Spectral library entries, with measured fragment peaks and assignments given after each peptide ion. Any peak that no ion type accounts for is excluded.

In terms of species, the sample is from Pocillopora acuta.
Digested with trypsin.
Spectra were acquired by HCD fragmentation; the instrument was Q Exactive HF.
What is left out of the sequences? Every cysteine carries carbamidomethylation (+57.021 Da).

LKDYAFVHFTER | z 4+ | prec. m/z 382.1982
110.071	552	imm H
112.087	29	imm R-NH3
120.081	999	imm F
136.075	498	imm Y
158.092	37	y1-NH3
175.119	284	y1
191.118	49	internal-AF-CO
209.138	38	internal-VH-CO
219.113	52	internal-AF
237.135	131	internal-VH
242.186	52	b2
244.130	53	internal-KD
251.102	116	internal-DY-CO
257.139	30	internal-HF-CO
279.098	53	internal-DY
285.134	80	internal-HF
336.167	37	y5-H2O 2+
339.201	31	b3-H2O
345.171	790	y5 2+
350.134	62	internal-DYA
357.212	75	b3
384.200	96	internal-FVH
394.705	205	y6 2+
405.209	292	y3
407.191	46	internal-KDY
468.239	183	y7 2+
471.574	32	y11 3+
478.226	28	internal-KDYA
503.757	62	y8 2+
520.278	41	b4
534.268	32	y4-H2O
552.277	683	y4
561.297	46	b9 2+
667.337	29	b11-H2O 2+
689.335	440	y5
788.402	94	y6
ID confidence: 90%

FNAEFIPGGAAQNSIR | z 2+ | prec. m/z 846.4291
120.081	102	imm F
173.129	15	internal-SI-CO
175.119	43	y1
186.087	34	internal-NA
201.087	27	internal-AE
201.123	20	internal-SI
233.165	21	internal-FI-CO
261.160	24	internal-FI
262.118	91	b2
277.119	22	internal-EF
315.130	35	internal-NAE
333.155	64	b3
348.155	52	internal-AEF
434.203	19	a4
444.192	10	b4-H2O
445.170	66	b4-NH3
462.197	92	b4
485.758	30	y10 2+
581.272	23	a5
591.255	17	b5-H2O
592.240	41	b5-NH3
609.266	47	b5
617.335	10	y5
688.382	15	y6
694.358	12	a6
704.341	11	b6-H2O
722.355	16	b6
759.404	11	y7
816.432	18	y8
873.453	39	y9
952.493	17	y10-H2O
953.479	43	y10-NH3
970.506	999	y10
1083.591	91	y11
1230.659	56	y12
1359.708	23	y13
1430.747	13	y14
ID confidence: 99%